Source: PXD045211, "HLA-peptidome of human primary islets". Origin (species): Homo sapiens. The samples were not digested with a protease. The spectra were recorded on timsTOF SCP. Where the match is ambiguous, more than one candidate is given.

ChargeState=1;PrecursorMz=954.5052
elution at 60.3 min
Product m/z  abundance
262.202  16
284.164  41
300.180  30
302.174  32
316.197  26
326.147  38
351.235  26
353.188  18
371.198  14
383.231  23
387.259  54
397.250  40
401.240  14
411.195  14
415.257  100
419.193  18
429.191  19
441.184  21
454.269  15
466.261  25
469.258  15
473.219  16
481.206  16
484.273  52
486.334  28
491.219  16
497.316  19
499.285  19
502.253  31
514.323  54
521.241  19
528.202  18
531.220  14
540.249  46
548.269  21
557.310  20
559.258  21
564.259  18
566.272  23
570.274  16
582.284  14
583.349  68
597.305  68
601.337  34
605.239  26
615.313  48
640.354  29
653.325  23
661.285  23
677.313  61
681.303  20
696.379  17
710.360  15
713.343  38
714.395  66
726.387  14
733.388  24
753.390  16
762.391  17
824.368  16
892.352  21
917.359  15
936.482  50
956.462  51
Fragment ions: 441.184 -> y4; 540.249 -> y5; 653.325 -> y6; 302.174 -> b3; 415.257 -> b4; 514.323 -> b5; 601.337 -> b6; 397.250 -> b4-H2O; 583.349 -> b6-H2O; 714.395 -> b7-H2O; 387.259 -> a4; 486.334 -> a5; 936.482 -> p-H2O; 401.240 -> int(TIVS)
Possible peptides:
1. VTTIVSMGF (prob. 0.99)
Molecular formula: C43H71N9O13S; Monoisotopic mass: 953.4892 Da; Mass error: +9.1 ppm; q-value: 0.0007; Taxon: Homo sapiens; Precursor neutral mass: 953.498 Da